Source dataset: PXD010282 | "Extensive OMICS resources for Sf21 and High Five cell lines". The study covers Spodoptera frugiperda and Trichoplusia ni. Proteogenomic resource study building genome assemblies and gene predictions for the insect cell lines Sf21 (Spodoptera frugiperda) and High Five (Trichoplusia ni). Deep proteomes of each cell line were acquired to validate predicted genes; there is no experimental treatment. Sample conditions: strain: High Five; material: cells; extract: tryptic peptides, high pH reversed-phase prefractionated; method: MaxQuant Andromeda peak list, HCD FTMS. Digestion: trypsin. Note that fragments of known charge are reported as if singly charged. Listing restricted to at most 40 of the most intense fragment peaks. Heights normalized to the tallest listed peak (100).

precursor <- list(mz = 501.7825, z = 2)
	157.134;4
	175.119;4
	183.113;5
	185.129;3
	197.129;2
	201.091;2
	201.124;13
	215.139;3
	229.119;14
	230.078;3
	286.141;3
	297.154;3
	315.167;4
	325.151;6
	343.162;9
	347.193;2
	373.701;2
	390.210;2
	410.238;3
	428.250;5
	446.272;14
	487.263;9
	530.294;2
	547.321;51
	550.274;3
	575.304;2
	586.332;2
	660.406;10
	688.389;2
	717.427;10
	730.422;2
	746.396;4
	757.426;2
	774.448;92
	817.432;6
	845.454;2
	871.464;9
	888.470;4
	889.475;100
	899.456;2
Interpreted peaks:
m/z 175.119: y1
m/z 446.272: y4
m/z 547.321: y5
m/z 660.406: y6
m/z 717.427: y7
m/z 774.448: y8
m/z 889.475: y9
m/z 229.119: b2
m/z 286.141: b3
m/z 343.162: b4
m/z 530.294: y5-NH3
m/z 757.426: y8-NH3
m/z 871.464: y9-H2O
m/z 325.151: b4-H2O
m/z 201.124: a2
m/z 315.167: a4
m/z 197.129: int IT-H2O
m/z 215.139: int IT
m/z 230.078: int DGG
Leading candidate: IDGGITGTIR
Conf.: very strong, 99%
Modifications: none; Elemental formula: C42H75N13O15; Explained intensity: 84%; Order not shown by the fragments: G7-I9